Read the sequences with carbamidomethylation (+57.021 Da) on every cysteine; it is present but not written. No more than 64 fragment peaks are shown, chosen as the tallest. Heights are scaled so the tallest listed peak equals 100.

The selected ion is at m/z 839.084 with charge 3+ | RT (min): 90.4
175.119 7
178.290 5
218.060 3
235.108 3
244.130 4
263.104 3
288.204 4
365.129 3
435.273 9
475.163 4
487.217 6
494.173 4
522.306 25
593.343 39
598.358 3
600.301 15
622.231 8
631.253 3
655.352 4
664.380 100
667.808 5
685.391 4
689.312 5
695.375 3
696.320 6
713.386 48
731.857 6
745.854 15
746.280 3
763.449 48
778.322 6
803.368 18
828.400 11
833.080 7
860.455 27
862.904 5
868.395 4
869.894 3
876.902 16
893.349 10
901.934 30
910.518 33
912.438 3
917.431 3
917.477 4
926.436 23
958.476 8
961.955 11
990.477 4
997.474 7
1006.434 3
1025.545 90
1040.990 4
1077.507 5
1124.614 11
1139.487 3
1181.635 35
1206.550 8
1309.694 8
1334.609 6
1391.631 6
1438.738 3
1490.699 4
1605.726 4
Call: DKQDLIFGCEQGVDFVAASFIR (very strong, 99%)
Modifications: only the fixed ones
Formula: C112H171N29O35S
Calculated monoisotopic mass: 2514.2213 Da
Bonds covered: 19 of 21
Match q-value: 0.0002
Species: Escherichia coli
Observed mass: 2514.230 Da
Order not fixed by the main ion series: D1-K2, Q3-D4
Peak annotations: 175.119 y1; 218.060 int(GC); 235.108 b4-H2O²⁺; 244.130 b2; 263.104 int(DF); 288.204 y2; 365.129 int(FGC); 435.273 y3; 475.163 int(GCEQ); 487.217 b4; 494.173 int(FGCE); 522.306 y4; 593.343 y5; 600.301 b5; 655.352 y12²⁺; 664.380 y6; 667.808 b11²⁺; 685.391 a6; 695.375 b6-H2O; 696.320 b12²⁺; 713.386 b6; 745.854 b13²⁺; 763.449 y7; 803.368 b14²⁺; 828.400 y15²⁺; 833.080 precursor-H2O³⁺; 860.455 b7; 868.395 b15-NH3²⁺; 876.902 b15²⁺; 901.934 y16²⁺; 910.518 y8; 917.431 b16-H2O²⁺; 917.477 b8; 926.436 b16²⁺; 958.476 y17²⁺; 961.955 b17²⁺; 997.474 b18²⁺; 1025.545 y9; 1040.990 b19²⁺; 1077.507 b9; 1124.614 y10; 1181.635 y11; 1206.550 b10; 1309.694 y12; 1334.609 b11; 1391.631 b12; 1438.738 y13; 1490.699 b13; 1605.726 b14

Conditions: Sample origin: Escherichia coli. Digestion of the proteins employed trypsin. Instrument: Orbitrap Fusion Lumos; fragmentation: HCD.